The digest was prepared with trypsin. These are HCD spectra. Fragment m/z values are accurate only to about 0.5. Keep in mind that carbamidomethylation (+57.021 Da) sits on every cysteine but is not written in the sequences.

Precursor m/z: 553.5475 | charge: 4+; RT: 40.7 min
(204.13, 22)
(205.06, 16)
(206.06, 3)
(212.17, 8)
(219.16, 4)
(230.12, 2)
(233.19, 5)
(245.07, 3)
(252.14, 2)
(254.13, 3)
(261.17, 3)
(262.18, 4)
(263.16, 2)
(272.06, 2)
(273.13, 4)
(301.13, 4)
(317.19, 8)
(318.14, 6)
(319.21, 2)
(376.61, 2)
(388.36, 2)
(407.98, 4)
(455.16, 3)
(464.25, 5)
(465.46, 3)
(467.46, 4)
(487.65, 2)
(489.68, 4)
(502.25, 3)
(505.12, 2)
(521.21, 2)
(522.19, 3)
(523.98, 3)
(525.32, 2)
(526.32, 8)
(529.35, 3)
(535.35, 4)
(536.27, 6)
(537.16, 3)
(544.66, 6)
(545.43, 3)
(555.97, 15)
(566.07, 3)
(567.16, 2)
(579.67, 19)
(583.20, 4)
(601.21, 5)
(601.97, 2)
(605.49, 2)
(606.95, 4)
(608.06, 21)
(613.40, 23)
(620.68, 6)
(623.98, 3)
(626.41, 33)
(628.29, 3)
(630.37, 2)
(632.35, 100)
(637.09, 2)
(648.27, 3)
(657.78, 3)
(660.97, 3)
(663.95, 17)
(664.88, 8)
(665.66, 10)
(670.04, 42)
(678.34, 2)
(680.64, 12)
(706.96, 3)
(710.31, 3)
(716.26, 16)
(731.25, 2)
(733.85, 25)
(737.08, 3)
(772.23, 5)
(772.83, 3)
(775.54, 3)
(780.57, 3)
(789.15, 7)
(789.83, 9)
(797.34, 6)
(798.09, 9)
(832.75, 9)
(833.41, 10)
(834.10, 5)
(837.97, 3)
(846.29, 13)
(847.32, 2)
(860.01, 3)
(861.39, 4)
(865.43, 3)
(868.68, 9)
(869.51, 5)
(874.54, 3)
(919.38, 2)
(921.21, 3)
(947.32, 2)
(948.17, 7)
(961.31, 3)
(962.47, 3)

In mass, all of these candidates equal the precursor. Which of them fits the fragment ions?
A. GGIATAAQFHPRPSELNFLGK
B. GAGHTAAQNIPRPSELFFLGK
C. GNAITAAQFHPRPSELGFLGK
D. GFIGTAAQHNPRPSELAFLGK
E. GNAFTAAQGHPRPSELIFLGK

D

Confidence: 99%
Explained peaks: y2 (204.13); y3 (317.19); y4 (464.25); y5 (535.35); y11^2 (608.06); y13^2 (733.85); y15^2 (833.41); y15^3 (555.97); y16^2 (868.68); y16^3 (579.67); y17^3 (613.40); y18^3 or b18^3 (632.35); y19^3 or b19^3 (670.04)